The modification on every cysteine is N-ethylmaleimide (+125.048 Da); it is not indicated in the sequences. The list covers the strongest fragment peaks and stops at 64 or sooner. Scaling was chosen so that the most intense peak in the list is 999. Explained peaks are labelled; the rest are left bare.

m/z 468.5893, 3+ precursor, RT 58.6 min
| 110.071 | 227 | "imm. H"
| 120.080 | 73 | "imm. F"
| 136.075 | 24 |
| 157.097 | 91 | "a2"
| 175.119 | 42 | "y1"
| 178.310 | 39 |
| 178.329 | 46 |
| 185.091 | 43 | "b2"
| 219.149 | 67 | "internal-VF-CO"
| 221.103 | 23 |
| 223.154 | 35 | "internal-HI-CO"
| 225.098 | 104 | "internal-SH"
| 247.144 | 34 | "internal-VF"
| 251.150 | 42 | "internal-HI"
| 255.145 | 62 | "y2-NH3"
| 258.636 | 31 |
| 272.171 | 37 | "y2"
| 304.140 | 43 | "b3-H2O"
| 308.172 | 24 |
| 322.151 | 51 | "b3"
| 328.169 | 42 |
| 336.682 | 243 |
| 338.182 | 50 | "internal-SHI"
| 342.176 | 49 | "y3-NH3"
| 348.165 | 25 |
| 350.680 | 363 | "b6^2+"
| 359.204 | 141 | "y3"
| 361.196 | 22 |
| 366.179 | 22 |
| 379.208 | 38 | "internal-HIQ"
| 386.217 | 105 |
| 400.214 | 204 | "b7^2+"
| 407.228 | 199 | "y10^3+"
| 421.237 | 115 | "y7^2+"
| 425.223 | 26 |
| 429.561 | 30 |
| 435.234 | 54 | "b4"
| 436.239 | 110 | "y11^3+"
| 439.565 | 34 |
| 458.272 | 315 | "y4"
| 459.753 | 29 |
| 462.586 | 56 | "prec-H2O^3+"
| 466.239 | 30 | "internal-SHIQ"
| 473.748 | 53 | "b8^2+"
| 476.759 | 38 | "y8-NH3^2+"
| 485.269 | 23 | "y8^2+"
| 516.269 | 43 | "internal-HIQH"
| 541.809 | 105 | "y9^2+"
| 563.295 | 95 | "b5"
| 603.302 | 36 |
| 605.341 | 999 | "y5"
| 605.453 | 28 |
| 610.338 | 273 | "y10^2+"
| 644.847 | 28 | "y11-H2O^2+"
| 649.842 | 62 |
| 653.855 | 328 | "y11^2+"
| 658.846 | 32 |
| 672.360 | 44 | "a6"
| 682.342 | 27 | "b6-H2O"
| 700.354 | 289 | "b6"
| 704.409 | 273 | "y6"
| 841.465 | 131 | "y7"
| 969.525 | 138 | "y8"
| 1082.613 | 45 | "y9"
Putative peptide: PSHIQHVFVSPR
Chance of being right: 99%
Formula: C64H98N20O16
Monoisotopic mass: 1402.7470 Da
Matched intensity: 86%
Cleavages seen: 11 of 11
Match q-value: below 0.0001
Neutral mass: 1402.746 Da
Termini: one end was not made by the enzyme
Residues whose order the peaks leave open: none

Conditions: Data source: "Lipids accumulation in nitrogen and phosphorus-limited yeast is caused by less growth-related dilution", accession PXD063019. Species listed for the study: Yarrowia lipolytica and Rhodotorula toruloides. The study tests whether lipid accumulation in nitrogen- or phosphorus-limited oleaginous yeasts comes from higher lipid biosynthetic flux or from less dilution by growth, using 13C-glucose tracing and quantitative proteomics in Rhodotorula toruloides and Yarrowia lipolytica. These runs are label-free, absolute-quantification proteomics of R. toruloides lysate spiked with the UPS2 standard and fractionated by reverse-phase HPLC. Proteins were proteolysed with trypsin. The data were collected using HCD fragmentation.